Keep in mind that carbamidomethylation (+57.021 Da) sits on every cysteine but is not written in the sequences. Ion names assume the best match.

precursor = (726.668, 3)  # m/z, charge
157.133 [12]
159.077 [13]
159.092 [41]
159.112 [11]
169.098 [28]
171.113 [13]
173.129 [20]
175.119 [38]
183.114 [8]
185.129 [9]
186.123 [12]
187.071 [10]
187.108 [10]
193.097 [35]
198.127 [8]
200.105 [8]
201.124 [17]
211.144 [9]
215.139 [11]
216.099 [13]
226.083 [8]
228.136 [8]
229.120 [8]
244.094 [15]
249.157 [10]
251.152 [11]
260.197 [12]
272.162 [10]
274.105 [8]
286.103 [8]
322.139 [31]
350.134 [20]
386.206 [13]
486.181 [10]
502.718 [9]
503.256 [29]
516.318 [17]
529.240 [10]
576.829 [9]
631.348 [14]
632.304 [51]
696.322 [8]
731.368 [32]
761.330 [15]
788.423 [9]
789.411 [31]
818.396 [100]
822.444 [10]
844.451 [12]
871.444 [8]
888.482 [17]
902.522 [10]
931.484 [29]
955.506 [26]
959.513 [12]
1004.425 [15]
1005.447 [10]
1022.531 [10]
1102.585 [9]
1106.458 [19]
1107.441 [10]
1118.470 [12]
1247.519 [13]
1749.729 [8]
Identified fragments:
  175.12 y1
  503.26 y4
  632.30 y5
  731.37 y6
  818.40 y7
  931.48 y8
  529.24 b4
  761.33 b6
  1004.43 b8
  502.72 b8 2+
  1118.47 b9
  1247.52 b10
  249.16 a2
  159.09 imm W
Assignment: YLHDMTGWNELSVEAQER
Certainty: high
Elemental formula: C94H140N26O32S; Intensity explained: 38%; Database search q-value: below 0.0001; Protein's organism: Cupriavidus metallidurans

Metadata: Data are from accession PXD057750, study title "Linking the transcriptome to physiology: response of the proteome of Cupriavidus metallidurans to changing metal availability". Sample from Cupriavidus metallidurans CH34. Conditions of this sample: medium: Tris-buffered mineral salt medium with sodium gluconate. Protein digestion was performed with trypsin. For these measurements the instrument was Orbitrap Exploris 480 and fragmentation was done by HCD.